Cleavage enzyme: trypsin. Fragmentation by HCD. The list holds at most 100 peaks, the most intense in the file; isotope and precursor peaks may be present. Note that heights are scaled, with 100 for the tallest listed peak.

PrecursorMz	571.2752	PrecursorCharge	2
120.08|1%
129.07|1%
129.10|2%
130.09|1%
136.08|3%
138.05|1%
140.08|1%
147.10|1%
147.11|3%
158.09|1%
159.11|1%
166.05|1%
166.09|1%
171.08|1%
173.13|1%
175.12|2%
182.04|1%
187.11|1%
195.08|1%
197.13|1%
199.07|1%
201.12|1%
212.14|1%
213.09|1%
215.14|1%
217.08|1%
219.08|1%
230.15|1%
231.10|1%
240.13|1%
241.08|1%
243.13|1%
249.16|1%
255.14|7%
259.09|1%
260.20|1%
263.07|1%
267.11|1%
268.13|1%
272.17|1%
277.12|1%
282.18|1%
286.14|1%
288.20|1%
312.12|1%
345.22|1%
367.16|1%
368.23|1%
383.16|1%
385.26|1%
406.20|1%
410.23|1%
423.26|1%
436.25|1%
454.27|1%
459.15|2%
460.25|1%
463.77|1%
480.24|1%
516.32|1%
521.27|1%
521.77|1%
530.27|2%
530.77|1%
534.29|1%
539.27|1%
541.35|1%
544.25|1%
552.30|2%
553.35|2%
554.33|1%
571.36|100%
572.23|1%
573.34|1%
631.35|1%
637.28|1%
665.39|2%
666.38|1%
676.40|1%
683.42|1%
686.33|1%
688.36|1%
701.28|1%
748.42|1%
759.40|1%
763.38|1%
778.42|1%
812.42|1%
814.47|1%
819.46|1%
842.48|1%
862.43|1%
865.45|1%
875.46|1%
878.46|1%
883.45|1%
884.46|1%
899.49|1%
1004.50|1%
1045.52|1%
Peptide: EEAM(ox)IEYLK, 0.99
Molecular formula: C50H80N10O18S; Monoisotopic mass: 1140.5373 Da; Intensity explained: 15%; Bonds covered: 7 of 8; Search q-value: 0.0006; Precursor neutral mass: 1140.536 Da; Order taken from the database: none
Fragment matches:
147.11,y1
260.20,y2
423.26,y3
552.30,y4
665.39,y5
812.42,y6
883.45,y7
259.09,b2
129.10,y1-H2O
130.09,y1-NH3
534.29,y4-H2O
748.42,y6-CH4SO
819.46,y7-CH4SO
865.45,y7-H2O
241.08,b2-H2O
312.12,b3-H2O
459.15,b4-H2O
701.28,b6-H2O
231.10,a2
406.20,int(IEY)
136.08,imm. Y
884.46,y7 isotope